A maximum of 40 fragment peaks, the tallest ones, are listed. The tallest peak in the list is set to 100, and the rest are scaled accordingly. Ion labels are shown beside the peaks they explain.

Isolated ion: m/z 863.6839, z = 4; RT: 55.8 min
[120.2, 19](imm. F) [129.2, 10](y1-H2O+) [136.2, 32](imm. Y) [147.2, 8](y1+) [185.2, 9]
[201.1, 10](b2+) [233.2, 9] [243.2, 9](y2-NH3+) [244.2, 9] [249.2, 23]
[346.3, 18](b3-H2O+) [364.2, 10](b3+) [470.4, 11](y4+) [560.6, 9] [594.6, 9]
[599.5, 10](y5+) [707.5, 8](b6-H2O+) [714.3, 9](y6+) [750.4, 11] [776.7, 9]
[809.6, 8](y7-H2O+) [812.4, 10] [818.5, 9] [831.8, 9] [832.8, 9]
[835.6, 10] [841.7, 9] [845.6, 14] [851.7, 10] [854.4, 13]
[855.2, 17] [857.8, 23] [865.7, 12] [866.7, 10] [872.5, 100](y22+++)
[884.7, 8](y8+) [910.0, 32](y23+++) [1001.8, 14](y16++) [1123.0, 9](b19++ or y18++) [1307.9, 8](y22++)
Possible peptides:
1) ISYLTFLPSADEIYDC[Carbamidomethyl]KVEHWGLDEPLLK: 0.90
Mods: carbamidomethylation on C16; Precursor error: +0.2 ppm; Explained intensity: 58%; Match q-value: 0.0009; Order taken from the database: I1-S2, L4-F6, P8-I13, Y14-W21, G22-L23, P26-L28

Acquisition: Instrument: Orbitrap Fusion ETD (fragmentation by HCD). Fragment tolerance: 0.5 m/z. Sample: chemically synthesised peptides.